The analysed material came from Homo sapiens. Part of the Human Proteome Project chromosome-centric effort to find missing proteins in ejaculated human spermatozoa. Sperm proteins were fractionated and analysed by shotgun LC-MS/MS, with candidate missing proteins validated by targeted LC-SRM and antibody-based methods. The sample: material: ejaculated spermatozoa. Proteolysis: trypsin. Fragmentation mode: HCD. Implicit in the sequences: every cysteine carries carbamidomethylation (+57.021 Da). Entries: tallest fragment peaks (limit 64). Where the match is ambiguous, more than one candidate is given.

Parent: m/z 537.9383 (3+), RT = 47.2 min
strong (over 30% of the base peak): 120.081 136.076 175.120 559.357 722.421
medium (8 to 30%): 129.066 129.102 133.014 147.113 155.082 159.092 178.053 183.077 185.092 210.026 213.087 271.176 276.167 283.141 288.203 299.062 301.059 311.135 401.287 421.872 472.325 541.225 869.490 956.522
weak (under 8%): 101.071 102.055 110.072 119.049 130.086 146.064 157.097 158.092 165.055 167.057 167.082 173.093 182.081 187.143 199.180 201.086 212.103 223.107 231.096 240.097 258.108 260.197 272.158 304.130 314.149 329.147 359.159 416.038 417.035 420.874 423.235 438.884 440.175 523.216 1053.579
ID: EAGAETPSFYSALLR (prob. 0.99)
Modifications: none | Elemental formula: C72H110N18O24 | Precursor mass error: -0.6 ppm | Explained intensity: 67% | Cleavages seen: 12 of 14 | Protein: EF-hand calcium-binding domain-containing protein 6 (EFCAB6, Q5THR3) | Measured neutral mass: 1610.793 Da | Order not fixed by the main ion series: E1-A2, E5-T6
Identified fragments:
- int. AG-CO, 101.071
- a1, 102.055
- imm(F), 120.081
- int. AG, 129.066
- imm(Y), 136.076
- int. PS-CO, 157.097
- y1-NH3, 158.092
- int. PS-H2O, 167.082
- a2, 173.093
- y1, 175.120
- b2-H2O, 183.077
- int. PS, 185.092
- b2, 201.086
- int. ET-H2O, 213.087
- int. ET, 231.096
- b3-H2O, 240.097
- b3, 258.108
- y2-NH3, 271.176
- y2, 288.203
- b4-H2O, 311.135
- b4, 329.147
- int. GAET, 359.159
- y3, 401.287
- b5-H2O, 440.175
- y4, 472.325
- b6-H2O, 541.225
- y5, 559.357
- y6, 722.421
- y7, 869.490
- y8, 956.522
- y9, 1053.579